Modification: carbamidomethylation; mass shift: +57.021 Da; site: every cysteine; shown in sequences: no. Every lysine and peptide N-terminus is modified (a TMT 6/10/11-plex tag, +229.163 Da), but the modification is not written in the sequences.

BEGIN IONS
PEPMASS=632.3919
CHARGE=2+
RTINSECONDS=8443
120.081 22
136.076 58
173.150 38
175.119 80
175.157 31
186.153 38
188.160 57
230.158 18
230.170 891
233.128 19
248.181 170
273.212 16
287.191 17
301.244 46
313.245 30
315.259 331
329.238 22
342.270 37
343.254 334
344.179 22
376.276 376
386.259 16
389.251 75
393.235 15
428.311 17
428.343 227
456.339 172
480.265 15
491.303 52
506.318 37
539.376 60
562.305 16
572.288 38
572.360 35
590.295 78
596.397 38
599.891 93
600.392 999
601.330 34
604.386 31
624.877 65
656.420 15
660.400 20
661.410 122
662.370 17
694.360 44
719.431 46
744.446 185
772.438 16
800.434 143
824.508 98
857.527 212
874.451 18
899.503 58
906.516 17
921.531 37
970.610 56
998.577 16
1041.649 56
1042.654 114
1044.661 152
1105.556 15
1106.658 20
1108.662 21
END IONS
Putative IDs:
1) IIM[Oxidation]GLDK (prob. 99%)
Theoretical neutral mass: 1262.7674 Da | Precursor error: +1.5 ppm | Explained intensity: 67% | Bonds covered: 6 of 6 | Organism: Homo sapiens | Neutral mass: 1262.769 Da
Marked peaks: precursor-CH4SO^2 = 600.39, whole tag = 230.17, y1 = 376.28, b1 = 343.25, a1 = 315.26, a2 = 428.34, y6-CH4SO = 857.53, y5-CH4SO = 744.45, b2 = 456.34, y4 = 661.41, b6-CH4SO = 824.51, b3-CH4SO = 539.38, y2 = 491.30, b4-CH4SO = 596.40, y6 = 921.53, y3 = 604.39, b4 = 660.40

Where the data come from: The biological source of the sample is Homo sapiens. Experimental condition: material: lung tissue; clinical group: never-smoker lung adenocarcinoma without EGFR or ALK alteration; extract: tryptic peptides, high-pH reversed-phase fraction, global proteome; fraction: 16. Cleaved with trypsin. Instrument = Q Exactive; fragmentation = HCD.